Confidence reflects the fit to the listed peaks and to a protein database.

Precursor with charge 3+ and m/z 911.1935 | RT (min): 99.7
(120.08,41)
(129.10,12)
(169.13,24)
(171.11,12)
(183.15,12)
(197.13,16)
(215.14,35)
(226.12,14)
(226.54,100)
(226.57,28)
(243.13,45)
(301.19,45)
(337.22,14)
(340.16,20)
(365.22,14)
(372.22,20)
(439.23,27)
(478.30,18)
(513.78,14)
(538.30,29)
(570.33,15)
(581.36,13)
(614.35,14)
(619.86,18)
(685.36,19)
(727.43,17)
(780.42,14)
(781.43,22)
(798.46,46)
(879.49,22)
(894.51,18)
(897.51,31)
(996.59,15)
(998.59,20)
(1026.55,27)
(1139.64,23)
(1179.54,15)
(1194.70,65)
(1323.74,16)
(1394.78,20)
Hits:
1) EIVPQNVVFIVVAEPVSLALLEAPGK | 50%
2) ELVPQNVVFIVVAEPVSLALLEAPGK | 50%
I/L variants: identical fragment masses.
Precursor neutral mass: 2730.559 Da
Annotated peaks (best match):
- 301.19: y3
- 372.22: y4
- 614.35: y6
- 727.43: y7
- 998.59: y10
- 1194.70: y12
- 1323.74: y13
- 1394.78: y14
- 243.13: b2
- 780.42: b7
- 879.49: b8
- 1026.55: b9
- 1139.64: b10
- 129.10: y1-H2O
- 215.14: a2
- 169.13: int. VP-CO
- 171.11: int. VA
- 197.13: int. VP
- 226.12: int. PQ
- 340.16: int. PQN
- 439.23: int. VPQN
- 685.36: int. PQNVVF
- 120.08: imm(F)

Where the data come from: Source organism: Fervidobacterium pennivorans DSM 9078. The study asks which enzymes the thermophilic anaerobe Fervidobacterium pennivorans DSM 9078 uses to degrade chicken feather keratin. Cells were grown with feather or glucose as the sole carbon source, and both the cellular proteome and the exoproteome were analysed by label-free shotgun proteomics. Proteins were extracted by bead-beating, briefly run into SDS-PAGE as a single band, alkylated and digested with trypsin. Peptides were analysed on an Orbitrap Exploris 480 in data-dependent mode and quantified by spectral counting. The sample: strain: DSM 9078; genome: CP003260. Proteolysis was carried out with trypsin. Run on Orbitrap Exploris 480.